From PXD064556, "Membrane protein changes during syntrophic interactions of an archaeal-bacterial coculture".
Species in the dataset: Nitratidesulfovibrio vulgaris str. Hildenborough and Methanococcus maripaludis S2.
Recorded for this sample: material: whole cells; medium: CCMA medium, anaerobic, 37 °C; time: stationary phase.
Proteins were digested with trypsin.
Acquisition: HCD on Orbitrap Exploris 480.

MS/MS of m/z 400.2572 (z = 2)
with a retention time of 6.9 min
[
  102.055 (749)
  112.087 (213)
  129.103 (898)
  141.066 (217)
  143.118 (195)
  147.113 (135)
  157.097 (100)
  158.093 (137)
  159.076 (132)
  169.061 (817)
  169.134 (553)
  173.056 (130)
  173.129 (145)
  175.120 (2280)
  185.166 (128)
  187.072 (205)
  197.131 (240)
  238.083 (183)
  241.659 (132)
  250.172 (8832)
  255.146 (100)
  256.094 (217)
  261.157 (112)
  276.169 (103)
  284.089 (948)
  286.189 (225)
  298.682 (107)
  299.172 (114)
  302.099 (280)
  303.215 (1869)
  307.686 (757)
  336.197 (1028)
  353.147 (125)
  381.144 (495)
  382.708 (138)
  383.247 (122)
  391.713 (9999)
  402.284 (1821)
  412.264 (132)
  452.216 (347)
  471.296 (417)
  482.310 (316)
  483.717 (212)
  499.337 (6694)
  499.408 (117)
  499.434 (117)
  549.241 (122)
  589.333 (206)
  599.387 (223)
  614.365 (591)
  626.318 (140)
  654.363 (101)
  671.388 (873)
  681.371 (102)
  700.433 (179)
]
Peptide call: VTKPINK
Reliability: high
Mods: none; Formula: C36H66N10O10; Monoisotopic mass: 798.4963 Da; Explained intensity: 5%; Backbone bonds with an ion: 5 of 6; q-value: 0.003; From protein: DNA-directed RNA polymerase (rpoB2, Q6LXJ0); Taxon: Methanococcus maripaludis; Observed mass: 798.500 Da; Order not fixed by the main ion series: P4-I5
Fragment ions:
* 129.103 = y1-H2O
* 147.113 = y1
* 173.129 = a2
* 261.157 = y2
* 471.296 = y4
* 599.387 = y5
* 700.433 = y6